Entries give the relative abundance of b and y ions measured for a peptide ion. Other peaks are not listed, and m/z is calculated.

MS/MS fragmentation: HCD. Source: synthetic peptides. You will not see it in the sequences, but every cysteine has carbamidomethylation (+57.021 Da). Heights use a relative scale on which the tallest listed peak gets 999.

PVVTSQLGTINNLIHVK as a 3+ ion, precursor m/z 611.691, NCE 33
147.113	399	y1
197.128	959	b2
246.181	249	y2
296.197	346	b3
383.240	678	y3
397.245	162	b4
419.251	130	y7²⁺
475.793	186	y8²⁺
484.277	104	b5
496.324	417	y4
554.827	83	y10²⁺
609.408	133	y5
718.915	129	y13²⁺
723.451	302	y6
725.419	216	b7
769.438	109	y14²⁺
782.441	130	b8
818.973	237	y15²⁺
837.494	999	y7
883.488	145	b9
950.578	304	y8
1051.626	184	y9
1108.647	594	y10
1221.731	168	y11

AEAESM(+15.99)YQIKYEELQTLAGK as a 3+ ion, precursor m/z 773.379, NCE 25
147.113	22	y1
201.087	760	b2
204.134	90	y2
272.124	189	b3
275.171	93	y3
365.727	7	y7²⁺
388.255	42	y4
401.167	64	b4
489.303	91	y5
576.301	14	y10²⁺
584.271	4	b10²⁺
617.362	86	y6
635.234	18	b6
640.348	190	y11²⁺
665.803	9	b11²⁺
696.890	72	y12²⁺
730.324	11	b12²⁺
730.446	85	y7
760.920	62	y13²⁺
794.845	16	b13²⁺
798.297	11	b7
842.451	156	y14²⁺
851.387	7	b14²⁺
859.488	98	y8
915.969	112	y15²⁺
926.356	30	b8
959.485	608	y16²⁺
965.941	8	b16²⁺
988.531	83	y9
1024.006	376	y17²⁺
1039.440	47	b9
1059.525	999	y18²⁺
1124.046	31	y19²⁺
1151.594	128	y10
1167.535	6	b10
1279.689	60	y11
1330.598	7	b11
1392.773	21	y12
1520.832	6	y13

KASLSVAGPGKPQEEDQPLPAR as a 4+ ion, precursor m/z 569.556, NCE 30
172.108	33	y3²⁺
175.119	114	y1
200.139	49	b2
277.176	242	y5²⁺
329.200	87	b7²⁺
343.209	900	y3
400.255	57	b4
456.293	84	y4
487.287	113	b5
498.795	43	b11²⁺
521.271	43	y14³⁺
532.274	93	b16³⁺
553.346	999	y5
586.356	285	b6
657.393	141	b7
675.872	84	b14²⁺
714.414	164	b8
716.375	48	y21³⁺
740.394	131	b15²⁺
781.402	136	y14²⁺
796.431	48	y7
797.907	310	b16²⁺
809.913	69	y15²⁺
845.431	62	y16²⁺
861.936	331	b17²⁺
996.584	48	b11

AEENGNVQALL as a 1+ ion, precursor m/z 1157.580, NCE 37
201.087	999	b2
501.194	655	b5
615.237	375	b6
714.305	479	b7

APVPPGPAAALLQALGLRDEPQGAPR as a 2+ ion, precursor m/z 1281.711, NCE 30
169.097	65	b2
175.119	65	y1
268.166	29	b3
272.172	96	y2
343.209	35	y3
365.218	20	b4
400.230	67	y4
519.293	26	b6
625.342	773	y6
754.384	999	y7
869.411	76	y8
1022.569	66	y20²⁺
1051.079	37	y21²⁺
1148.132	792	y23²⁺
1809.038	186	b19
1938.081	35	b20

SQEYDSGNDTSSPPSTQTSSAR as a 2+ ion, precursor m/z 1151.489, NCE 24
175.119	22	y1
216.098	30	b2
345.140	65	b3
420.220	38	y4
508.204	25	b4
521.268	72	y5
623.231	37	b5
649.326	63	y6
934.459	82	y9
979.422	46	y19²⁺
996.354	24	b9
1031.512	999	y10
1043.943	23	y20²⁺
1097.402	67	b10
1118.544	138	y11
1184.434	31	b11
1205.576	89	y12
1271.466	203	b12
1306.623	94	y13
1592.715	29	y16
1679.747	29	y17
1794.774	26	y18

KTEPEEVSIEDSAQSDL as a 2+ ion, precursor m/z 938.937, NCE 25
132.102	82	y1
230.150	46	b2
247.129	89	y2
334.161	283	y3
359.193	345	b3
456.245	13	b4
462.219	305	y4
533.257	100	y5
571.782	39	b10²⁺
585.288	101	b5
620.289	113	y6
629.296	53	b11²⁺
672.812	160	b12²⁺
708.330	106	b13²⁺
714.330	293	b6
735.316	109	y7
772.360	297	b14²⁺
813.399	999	b7
815.876	397	b15²⁺
864.358	427	y8
873.389	290	b16²⁺
900.431	204	b8
977.442	79	y9
1013.515	617	b9
1064.474	215	y10
1142.558	279	b10
1163.543	55	y11
1257.584	160	b11
1344.617	110	b12
1415.654	181	b13
1518.681	28	y14
1543.712	61	b14

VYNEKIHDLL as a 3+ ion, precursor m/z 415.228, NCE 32
132.102	999	y1
245.186	452	y2
263.139	304	b2
369.729	41	y6²⁺
377.182	74	b3
434.250	96	y7²⁺
491.272	220	y8²⁺
497.272	949	y4
500.248	272	b8²⁺
506.225	66	b4
572.803	244	y9²⁺
610.356	237	y5
634.320	45	b5
738.451	228	y6
747.404	101	b6
867.493	357	y7
981.536	242	y8
999.489	72	b8

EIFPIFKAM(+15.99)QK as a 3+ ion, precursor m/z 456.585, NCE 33
147.113	70	y1
243.134	56	b2
275.171	29	y2
311.173	43	y5²⁺
384.707	190	y6²⁺
422.207	87	y3
441.249	208	y7²⁺
489.776	999	y8²⁺
493.244	290	y4
563.310	217	y9²⁺
621.339	275	y5
768.407	729	y6
881.491	195	y7
978.544	40	y8